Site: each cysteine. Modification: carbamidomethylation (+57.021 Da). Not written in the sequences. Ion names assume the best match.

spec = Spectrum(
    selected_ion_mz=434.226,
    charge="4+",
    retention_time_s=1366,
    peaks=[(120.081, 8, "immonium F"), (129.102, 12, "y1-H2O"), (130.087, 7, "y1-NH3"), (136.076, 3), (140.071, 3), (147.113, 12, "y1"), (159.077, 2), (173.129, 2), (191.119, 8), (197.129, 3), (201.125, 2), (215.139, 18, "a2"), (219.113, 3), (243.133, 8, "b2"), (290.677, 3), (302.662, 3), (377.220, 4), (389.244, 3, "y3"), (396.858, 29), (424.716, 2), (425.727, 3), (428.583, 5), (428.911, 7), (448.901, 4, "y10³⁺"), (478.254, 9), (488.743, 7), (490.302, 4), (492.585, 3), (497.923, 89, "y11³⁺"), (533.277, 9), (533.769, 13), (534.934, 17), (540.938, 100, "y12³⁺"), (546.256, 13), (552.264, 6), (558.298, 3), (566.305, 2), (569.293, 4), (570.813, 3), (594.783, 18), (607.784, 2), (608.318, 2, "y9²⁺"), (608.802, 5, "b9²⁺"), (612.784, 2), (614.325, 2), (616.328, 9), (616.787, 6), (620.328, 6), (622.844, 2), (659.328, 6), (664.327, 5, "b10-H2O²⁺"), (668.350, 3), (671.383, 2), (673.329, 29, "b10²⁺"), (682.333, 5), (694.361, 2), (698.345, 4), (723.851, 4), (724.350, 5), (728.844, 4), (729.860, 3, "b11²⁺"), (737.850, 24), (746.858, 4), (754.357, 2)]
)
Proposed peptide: LEFERQQREELEK
Est. probability: 99%
Calculated monoisotopic mass: 1732.8744 Da
Intensity explained: 51%
Cleavages seen: 8 of 12
Order taken from the database: R5-E9

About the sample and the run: Fragmentation technique: HCD. No biological sample was used; the peptides were synthesised.